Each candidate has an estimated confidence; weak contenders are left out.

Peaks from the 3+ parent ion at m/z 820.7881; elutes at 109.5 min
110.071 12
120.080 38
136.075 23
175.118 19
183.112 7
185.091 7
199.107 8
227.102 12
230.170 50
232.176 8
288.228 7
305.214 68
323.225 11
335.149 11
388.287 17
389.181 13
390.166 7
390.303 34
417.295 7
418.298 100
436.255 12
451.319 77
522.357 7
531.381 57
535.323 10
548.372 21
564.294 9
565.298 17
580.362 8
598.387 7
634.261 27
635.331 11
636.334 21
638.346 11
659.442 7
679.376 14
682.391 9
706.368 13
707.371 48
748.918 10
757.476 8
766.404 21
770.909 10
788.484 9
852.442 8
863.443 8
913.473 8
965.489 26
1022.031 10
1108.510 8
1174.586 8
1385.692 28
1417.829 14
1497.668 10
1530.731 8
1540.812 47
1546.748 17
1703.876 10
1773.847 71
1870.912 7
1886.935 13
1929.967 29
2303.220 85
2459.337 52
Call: (+304.21)-LLPEYPGVLSEVQEEK(+304.21), carrying a sodium ion in place of a proton (+21.982 Da) at an undetermined site (prob. 40%)
Observed mass: 2459.342 Da
Labelled peaks: 451.319 [y1]; 580.362 [y2]; 1174.586 [y7]; 1540.812 [y11]; 770.909 [y11^2]; 1703.876 [y12]; 852.442 [y12^2]; 1929.967 [y14]; 965.489 [y14^2]; 1022.031 [y15^2]; 418.298 [b1]; 531.381 [b2]; 757.476 [b4]; 635.331 [y8-H2O^2]; 390.303 [a1]; 390.166 [int(PEY)]; 136.075 [imm Y]; 305.214 [intact tag]

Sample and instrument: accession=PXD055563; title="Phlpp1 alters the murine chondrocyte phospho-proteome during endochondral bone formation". Sampled organism(s): Mus musculus. The enzyme used for digestion was trypsin. MS instrument: Orbitrap Fusion Lumos.